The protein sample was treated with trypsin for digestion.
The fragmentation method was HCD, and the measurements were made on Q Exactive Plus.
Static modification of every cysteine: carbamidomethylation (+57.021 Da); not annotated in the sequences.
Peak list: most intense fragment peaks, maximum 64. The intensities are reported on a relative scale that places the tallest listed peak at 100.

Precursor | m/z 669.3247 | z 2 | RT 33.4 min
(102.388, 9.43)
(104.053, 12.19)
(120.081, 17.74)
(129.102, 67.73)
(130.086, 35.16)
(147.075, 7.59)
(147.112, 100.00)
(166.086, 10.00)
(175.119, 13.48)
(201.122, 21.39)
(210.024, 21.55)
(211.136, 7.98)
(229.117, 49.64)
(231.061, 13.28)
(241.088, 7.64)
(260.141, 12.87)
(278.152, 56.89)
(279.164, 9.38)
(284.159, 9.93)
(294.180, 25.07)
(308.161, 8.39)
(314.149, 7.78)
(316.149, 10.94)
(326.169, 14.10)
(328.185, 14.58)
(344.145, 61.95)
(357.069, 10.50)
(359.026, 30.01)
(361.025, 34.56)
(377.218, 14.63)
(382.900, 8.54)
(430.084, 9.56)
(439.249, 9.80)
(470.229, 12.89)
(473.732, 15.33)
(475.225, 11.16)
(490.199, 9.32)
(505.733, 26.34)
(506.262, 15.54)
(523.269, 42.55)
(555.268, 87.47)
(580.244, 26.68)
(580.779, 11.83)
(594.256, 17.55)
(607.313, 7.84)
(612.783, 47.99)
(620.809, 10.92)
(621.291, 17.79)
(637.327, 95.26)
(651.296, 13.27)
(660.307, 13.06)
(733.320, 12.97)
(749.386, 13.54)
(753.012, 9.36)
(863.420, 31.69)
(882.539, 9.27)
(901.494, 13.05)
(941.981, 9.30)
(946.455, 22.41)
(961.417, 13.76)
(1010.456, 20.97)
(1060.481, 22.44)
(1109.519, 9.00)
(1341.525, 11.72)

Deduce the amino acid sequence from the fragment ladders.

Neutral precursor mass: 1336.635 Da, from m/z 669.3247 at charge 2+.

From the C-terminus, the y series, with water plus one proton (19.018) as its origin:
y1 147.112: +128.094 = K
y2 278.152: +131.040 = M
y3 377.218: +99.066 = V
y4 506.262: +129.044 = E
y5 621.291: +115.029 = D
y6 749.386: +128.095 = K
y7 863.420: +114.034 = N
y8 1010.456: +147.036 = M(+15.99)
y9 1109.519: +99.063 = V
Final y -> MH+: 228.12 = a mass that would fit D + L/I, or E + V

Beginning at a proton (1.007), read the b ions from the N-terminus:
b2 229.117: +228.110 = a mass that would fit D + L/I, or E + V, or M + P
b3 328.185: +99.068 = V
b4 475.225: +147.040 = M(+15.99)
b 961.417: +486.192 = a stretch of undetermined residues
b 1060.481: +99.064 = V
Interval from the last b ion to the full peptide (MH+ less H2O): 259.15 = a mass that would fit K + M

Combined: {228.110}VM[Oxidation]NKDEVMK. These steps give only the mass of each gap.

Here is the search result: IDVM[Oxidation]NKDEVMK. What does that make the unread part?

ID weighs 228.111, for the gap of 228.110.
Whole peptide: calculated 1336.637 Da, measured 1336.635.

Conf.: almost certain, 99%
Assignments: 104.05 M immonium, 129.10 y1-H2O, 130.09 y1-NH3, 147.11 y1, 201.12 a2, 229.12 b2, 260.14 y2-H2O, 278.15 y2, 328.19 b3, 344.15 internal-DEV, 377.22 y3, 473.73 y8-CH4SO++, 475.23 b4, 505.73 y8++, 506.26 y4, 523.27 y9-CH4SO++, 555.27 y9++, 580.78 y10-CH4SO++, 612.78 y10++, 621.29 y5, 637.33 parent-CH4SO++, 660.31 parent-H2O++, 749.39 y6, 863.42 y7, 946.46 y8-CH4SO, 961.42 b8, 1010.46 y8, 1060.48 b9, 1109.52 y9